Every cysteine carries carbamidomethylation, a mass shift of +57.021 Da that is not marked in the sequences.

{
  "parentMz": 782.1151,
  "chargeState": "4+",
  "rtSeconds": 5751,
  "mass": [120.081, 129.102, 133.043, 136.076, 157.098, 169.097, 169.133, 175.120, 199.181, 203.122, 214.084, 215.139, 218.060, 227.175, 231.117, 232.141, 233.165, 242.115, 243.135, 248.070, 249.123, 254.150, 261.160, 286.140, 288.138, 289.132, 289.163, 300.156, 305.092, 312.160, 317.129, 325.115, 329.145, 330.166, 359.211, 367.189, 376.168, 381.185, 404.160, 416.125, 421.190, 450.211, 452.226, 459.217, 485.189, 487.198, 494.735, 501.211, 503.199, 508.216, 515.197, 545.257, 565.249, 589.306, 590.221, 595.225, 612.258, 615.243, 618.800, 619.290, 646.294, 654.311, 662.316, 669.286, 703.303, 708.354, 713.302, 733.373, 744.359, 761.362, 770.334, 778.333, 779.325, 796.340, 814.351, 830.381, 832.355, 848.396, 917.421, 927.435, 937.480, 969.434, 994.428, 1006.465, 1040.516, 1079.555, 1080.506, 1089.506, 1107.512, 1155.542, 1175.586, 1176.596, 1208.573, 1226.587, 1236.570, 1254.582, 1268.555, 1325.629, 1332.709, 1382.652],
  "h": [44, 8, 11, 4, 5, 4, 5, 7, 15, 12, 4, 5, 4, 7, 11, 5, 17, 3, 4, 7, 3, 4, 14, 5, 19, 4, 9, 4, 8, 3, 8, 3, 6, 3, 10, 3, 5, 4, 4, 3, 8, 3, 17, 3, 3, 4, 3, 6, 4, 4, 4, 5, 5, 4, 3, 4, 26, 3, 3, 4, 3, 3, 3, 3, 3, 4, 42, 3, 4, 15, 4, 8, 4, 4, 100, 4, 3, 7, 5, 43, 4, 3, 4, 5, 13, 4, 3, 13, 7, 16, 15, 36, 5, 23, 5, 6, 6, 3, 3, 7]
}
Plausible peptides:
- LFCSGPVSSATFLESCGVADLITTCYGGR 0.99
PTMs: only the fixed ones
Theoretical neutral mass: 3124.4304 Da
Precursor error: +0.3 ppm
Backbone bonds with an ion: 22 of 28
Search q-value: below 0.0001
Protein match: Glycerol-3-phosphate dehydrogenase [NAD(+)], cytoplasmic (GPD1, P21695)
Observed mass: 3124.431 Da
Order not fixed by the main ion series: L1-F2, P6-V7, S9-A10, L13-C16
Annotated peaks:
m/z 175.120: y1
m/z 232.141: y2
m/z 289.163: y3
m/z 452.226: y4
m/z 612.258: y5
m/z 713.302: y6
m/z 814.351: y7
m/z 927.435: y8
m/z 1040.516: y9
m/z 1155.542: y10
m/z 1226.587: y11
m/z 1325.629: y12
m/z 1382.652: y13
m/z 261.160: b2
m/z 421.190: b3
m/z 508.216: b4
m/z 565.249: b5
m/z 761.362: b7
m/z 848.396: b8
m/z 1006.465: b10
m/z 1107.512: b11
m/z 1254.582: b12
m/z 595.225: y5-17
m/z 796.340: y7-18
m/z 1208.573: y11-18
m/z 830.381: b8-18
m/z 917.421: b9-18
m/z 1089.506: b11-18
m/z 1236.570: b12-18
m/z 233.165: a2
m/z 733.373: a7
m/z 129.102: int GV-28
m/z 157.098: int GV
m/z 199.181: int LI-28
m/z 215.139: int IT
m/z 218.060: int CG
m/z 227.175: int LI
m/z 242.115: int SGP
m/z 243.135: int LE
m/z 248.070: int CS
m/z 249.123: int TF
m/z 254.150: int GPV
m/z 286.140: int VAD
m/z 300.156: int ADL
m/z 305.092: int CSG
m/z 317.129: int CGV
m/z 330.166: int LES
m/z 404.160: int SCGV
m/z 120.081: immonium F
m/z 133.043: immonium C(cam)
m/z 136.076: immonium Y

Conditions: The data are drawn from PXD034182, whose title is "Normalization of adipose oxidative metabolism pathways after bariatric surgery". The sample material stems from Homo sapiens. Experimental condition: material: subcutaneous abdominal adipose tissue; clinical group: morbid obesity; time: baseline (at surgery). For digestion, trypsin was used. Note that the data were acquired on Q Exactive HF with HCD fragmentation.